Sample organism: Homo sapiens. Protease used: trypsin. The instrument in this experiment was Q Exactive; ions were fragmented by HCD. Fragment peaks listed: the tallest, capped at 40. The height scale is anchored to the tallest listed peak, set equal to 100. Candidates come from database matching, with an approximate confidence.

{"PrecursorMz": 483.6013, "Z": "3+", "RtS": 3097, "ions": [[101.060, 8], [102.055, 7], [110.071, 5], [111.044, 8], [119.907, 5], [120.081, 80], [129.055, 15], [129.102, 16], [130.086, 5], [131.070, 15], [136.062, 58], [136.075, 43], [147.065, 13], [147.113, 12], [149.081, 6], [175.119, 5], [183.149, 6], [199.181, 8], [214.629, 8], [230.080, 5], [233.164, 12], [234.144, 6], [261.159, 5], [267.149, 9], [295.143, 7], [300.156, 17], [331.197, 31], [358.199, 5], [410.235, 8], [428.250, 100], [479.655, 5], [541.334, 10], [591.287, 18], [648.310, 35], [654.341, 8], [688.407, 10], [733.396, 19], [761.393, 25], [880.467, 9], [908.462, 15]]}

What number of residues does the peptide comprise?
Residues: 13.

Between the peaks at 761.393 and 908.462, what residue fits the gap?
That is a gap of 147.069, so it matches phenylalanine (F) (residue mass 147.068).

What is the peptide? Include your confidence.
GRYVDGLFLPPSK
Match confidence: confident, 99%

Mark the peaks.
120.081 Imm-F; 129.102 y(1)-H2O; 130.086 y(1)-NH3; 136.075 Imm-Y; 147.113 y(1); 214.629 y(4) 2+; 233.164 internal-LF-CO; 234.144 y(2); 261.159 internal-LF; 331.197 y(3); 410.235 y(4)-H2O; 428.250 y(4); 541.334 y(5); 591.287 b(5); 648.310 b(6); 688.407 y(6); 733.396 a(7); 761.393 b(7); 880.467 a(8); 908.462 b(8)